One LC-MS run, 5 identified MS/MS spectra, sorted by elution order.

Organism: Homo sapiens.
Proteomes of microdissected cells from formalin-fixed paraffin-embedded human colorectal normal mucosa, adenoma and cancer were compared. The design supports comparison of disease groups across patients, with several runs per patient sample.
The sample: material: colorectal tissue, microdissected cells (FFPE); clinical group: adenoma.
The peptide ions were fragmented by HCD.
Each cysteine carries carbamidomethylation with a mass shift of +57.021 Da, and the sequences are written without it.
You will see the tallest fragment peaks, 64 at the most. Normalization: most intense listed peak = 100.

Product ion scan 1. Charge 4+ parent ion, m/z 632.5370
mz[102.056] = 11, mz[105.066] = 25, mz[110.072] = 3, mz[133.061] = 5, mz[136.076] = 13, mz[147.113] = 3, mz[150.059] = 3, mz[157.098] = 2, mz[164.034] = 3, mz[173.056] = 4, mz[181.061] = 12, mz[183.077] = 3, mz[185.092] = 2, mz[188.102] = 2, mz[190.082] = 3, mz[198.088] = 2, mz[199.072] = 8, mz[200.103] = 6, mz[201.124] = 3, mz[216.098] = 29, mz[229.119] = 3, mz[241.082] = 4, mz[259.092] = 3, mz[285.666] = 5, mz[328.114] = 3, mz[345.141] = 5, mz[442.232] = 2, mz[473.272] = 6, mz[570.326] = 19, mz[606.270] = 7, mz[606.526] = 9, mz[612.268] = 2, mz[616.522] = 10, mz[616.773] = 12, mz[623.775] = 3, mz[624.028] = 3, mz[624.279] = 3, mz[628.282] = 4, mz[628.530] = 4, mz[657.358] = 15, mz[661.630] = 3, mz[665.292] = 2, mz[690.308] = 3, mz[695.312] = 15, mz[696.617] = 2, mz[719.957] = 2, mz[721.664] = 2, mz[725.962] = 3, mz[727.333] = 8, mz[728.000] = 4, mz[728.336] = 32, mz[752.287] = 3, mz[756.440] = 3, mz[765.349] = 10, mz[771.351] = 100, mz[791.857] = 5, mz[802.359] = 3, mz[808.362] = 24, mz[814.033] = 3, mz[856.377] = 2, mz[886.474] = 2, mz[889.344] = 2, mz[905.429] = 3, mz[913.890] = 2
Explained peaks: y(1) (150.059); y(5) (665.292); y(12)²⁺ (727.333); y(13)²⁺ (791.857); y(14)²⁺ (856.377); y(15)²⁺ (913.890); y(16)³⁺ (661.630); y(17)³⁺ (695.312); y(18)³⁺ (728.336); y(19)³⁺ (771.351); y(20)³⁺ (814.033); b(2) (216.098); b(3) (345.141); b(2)-H2O (198.088); b(2)-NH3 (199.072); b(3)-NH3 (328.114); a(2) (188.102); precursor-NH3⁴⁺ (628.282); int(VT) (201.124); int(EV) (229.119); int(EE-H2O) (241.082); int(EE) (259.092); immonium E (102.056); precursor-NH3⁴⁺ M+1 (628.530)
Peptide candidates: {"SQEVTRDEESTRSEEVTREEM": "99%"}
Modified residues: none
Bonds covered: 11 of 20

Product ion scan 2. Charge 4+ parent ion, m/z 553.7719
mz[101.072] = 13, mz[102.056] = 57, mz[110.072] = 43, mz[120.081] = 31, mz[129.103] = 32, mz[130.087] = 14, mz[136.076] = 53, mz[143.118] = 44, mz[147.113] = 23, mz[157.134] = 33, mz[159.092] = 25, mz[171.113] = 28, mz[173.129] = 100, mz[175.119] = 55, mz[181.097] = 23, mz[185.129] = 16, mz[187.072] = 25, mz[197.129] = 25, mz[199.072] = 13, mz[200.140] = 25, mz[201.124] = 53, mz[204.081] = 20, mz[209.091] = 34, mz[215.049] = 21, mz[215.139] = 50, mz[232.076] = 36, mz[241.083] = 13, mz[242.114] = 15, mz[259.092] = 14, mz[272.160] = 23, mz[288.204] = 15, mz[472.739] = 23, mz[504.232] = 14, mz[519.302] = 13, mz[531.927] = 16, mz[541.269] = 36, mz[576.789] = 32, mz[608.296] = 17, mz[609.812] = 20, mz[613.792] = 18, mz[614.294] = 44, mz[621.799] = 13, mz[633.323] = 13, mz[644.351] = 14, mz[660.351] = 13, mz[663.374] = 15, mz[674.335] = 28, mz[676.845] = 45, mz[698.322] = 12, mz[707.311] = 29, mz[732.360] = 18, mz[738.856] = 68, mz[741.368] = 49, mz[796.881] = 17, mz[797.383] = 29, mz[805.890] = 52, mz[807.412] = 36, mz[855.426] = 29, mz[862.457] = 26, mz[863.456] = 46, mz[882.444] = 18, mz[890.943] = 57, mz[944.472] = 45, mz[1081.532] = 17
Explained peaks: y(1) (175.119); y(2) (288.204); y(5) (644.351); y(6) (807.412); y(7) (944.472); y(7)²⁺ (472.739); y(8) (1081.532); y(8)²⁺ (541.269); y(9)²⁺ (576.789); y(11)²⁺ (676.845); y(12)²⁺ (741.368); y(13)²⁺ (805.890); y(14)²⁺ (855.426); y(15)²⁺ (890.943); b(2) (232.076); y(12)-H2O²⁺ (732.360); y(13)-H2O²⁺ (796.881); y(13)-NH3²⁺ (797.383); a(2) (204.081); int(TVA) (272.160); immonium Q (101.072); immonium E (102.056); immonium H (110.072); immonium Y (136.076)
Peptide candidates: {"ACTVAVEESIAHHYNNQIR": "99%"}
Modified residues: only the fixed ones
Bonds covered: 13 of 18

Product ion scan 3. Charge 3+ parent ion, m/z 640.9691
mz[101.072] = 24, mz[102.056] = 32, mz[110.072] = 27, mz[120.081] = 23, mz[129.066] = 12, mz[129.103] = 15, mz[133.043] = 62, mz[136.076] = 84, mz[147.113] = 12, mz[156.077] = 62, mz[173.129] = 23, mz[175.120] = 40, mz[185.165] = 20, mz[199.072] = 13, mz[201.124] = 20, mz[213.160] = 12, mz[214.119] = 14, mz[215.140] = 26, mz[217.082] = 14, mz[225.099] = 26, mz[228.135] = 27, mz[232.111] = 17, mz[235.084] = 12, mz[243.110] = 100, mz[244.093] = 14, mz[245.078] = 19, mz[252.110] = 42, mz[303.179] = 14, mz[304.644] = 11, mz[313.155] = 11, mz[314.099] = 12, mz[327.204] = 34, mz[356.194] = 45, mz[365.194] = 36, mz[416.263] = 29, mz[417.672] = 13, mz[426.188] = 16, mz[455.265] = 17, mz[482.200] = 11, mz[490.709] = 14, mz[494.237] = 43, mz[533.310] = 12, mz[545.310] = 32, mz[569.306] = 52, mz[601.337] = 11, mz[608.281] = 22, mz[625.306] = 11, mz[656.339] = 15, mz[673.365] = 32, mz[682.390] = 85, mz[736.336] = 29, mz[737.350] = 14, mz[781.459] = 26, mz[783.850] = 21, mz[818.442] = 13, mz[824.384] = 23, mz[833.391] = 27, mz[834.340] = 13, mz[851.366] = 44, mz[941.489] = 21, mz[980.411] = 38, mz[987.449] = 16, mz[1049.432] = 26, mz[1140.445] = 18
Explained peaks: y(1) (156.077); y(2) (243.110); y(3) (356.194); y(4) (455.265); y(4)²⁺ (228.135); y(5) (569.306); y(6) (682.390); y(7) (781.459); y(8) (941.489); b(2) (252.110); b(3) (365.194); b(4) (494.237); b(5) (608.281); b(5)²⁺ (304.644); b(6) (736.336); b(7) (851.366); b(7)²⁺ (426.188); b(8) (980.411); b(8)²⁺ (490.709); b(9) (1140.445); y(2)-H2O (225.099); b(2)-NH3 (235.084); b(7)-NH3 (834.340); b(7)-NH3²⁺ (417.672); b(8)-NH3²⁺ (482.200); int(IS-CO) (173.129); int(VL-CO) (185.165); int(IS) (201.124); int(VL) (213.160); int(NV) (214.119); int(DE-CO) (217.082); int(EN) (244.093); int(DE) (245.078); int(VLN) (327.204); immonium Q (101.072); immonium E (102.056); immonium H (110.072); immonium C(cam) (133.043)
Peptide candidates: {"NHIENQDECVLNVISH": "99%"}
Modified residues: only the fixed ones
Bonds covered: 14 of 15

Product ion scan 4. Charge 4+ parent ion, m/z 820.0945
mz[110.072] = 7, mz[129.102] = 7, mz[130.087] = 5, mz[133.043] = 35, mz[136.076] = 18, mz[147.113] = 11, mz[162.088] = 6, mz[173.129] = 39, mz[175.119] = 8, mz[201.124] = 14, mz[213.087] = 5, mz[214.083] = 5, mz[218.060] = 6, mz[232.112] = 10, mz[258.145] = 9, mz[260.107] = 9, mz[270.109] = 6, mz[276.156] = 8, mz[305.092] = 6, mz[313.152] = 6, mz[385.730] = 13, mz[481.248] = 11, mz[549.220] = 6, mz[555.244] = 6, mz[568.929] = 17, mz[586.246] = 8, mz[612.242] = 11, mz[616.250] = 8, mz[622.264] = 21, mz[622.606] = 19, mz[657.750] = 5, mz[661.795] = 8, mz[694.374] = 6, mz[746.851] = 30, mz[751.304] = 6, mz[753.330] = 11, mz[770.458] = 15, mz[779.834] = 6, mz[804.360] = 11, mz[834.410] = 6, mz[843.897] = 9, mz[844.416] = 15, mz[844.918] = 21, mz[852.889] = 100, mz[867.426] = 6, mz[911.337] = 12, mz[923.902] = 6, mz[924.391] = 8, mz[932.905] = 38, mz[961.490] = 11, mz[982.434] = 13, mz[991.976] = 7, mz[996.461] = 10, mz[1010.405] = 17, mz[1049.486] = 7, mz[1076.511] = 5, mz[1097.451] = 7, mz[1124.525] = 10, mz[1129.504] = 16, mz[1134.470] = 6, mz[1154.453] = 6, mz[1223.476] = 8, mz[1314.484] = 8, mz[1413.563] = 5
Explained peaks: y(1) (147.113); y(2) (276.156); y(9) (961.490); y(9)²⁺ (481.248); y(10) (1076.511); y(12)²⁺ (661.795); y(14)²⁺ (746.851); y(15)²⁺ (804.360); y(16)²⁺ (852.889); y(16)³⁺ (568.929); y(17)²⁺ (932.905); y(18)²⁺ (982.434); y(21)²⁺ (1134.470); b(5) (622.264); b(6) (751.304); b(7) (911.337); b(8) (1010.405); b(9)²⁺ (549.220); b(10) (1154.453); b(11) (1314.484); b(11)²⁺ (657.750); b(12) (1413.563); y(1)-H2O (129.102); y(1)-NH3 (130.087); y(2)-H2O (258.145); y(17)-H2O²⁺ (923.902); y(17)-NH3²⁺ (924.391); int(PD) (213.087); int(GC) (218.060); int(CV-CO) (232.112); int(CV) (260.107); int(PDG) (270.109); int(SGC) (305.092); immonium H (110.072); immonium C(cam) (133.043); immonium Y (136.076)
Peptide candidates: {"GYYHTECVSGCVCPDGLMDDGRGGCVVEK": "99%"}
Modified residues: only the fixed ones
Bonds covered: 16 of 28

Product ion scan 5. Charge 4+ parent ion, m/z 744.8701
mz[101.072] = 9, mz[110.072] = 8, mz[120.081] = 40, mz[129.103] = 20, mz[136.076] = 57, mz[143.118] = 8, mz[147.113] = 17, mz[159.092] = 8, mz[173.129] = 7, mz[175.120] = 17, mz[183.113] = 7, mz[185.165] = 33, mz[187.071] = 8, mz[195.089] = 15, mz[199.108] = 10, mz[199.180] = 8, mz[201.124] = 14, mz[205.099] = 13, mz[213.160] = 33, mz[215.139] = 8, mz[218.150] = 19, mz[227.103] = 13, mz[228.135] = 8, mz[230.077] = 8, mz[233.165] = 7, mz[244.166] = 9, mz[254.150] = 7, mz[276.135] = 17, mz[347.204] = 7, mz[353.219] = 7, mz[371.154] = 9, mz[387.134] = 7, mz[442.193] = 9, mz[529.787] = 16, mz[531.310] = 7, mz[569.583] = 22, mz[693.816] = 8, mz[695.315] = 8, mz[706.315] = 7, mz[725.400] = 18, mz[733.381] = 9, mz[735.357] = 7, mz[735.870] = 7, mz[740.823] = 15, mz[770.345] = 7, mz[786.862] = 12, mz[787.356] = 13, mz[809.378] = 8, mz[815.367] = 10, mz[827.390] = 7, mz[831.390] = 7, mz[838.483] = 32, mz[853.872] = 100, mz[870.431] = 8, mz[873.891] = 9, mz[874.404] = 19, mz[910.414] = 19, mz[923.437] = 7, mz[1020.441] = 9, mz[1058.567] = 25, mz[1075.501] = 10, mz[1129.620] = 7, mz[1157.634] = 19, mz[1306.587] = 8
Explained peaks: y(1) (147.113); y(2) (218.150); y(5) (531.310); y(7) (733.381); y(8) (870.431); y(13)²⁺ (740.823); y(15)²⁺ (853.872); y(15)³⁺ (569.583); y(16)²⁺ (910.414); b(7) (725.400); b(8) (838.483); b(10) (1058.567); b(10)²⁺ (529.787); b(11) (1157.634); y(1)-H2O (129.103); y(2)-NH3 (201.124); int(VI-CO) (185.165); int(GE) (187.071); int(PE-CO) (199.108); int(VI) (213.160); int(PE) (227.103); int(PEC) (387.134); immonium H (110.072); immonium Y (136.076)
Peptide candidates: {"LRSPDVGLYGVIPECGETYHSDLAEAK": "90%"}
Modified residues: only the fixed ones
Bonds covered: 11 of 26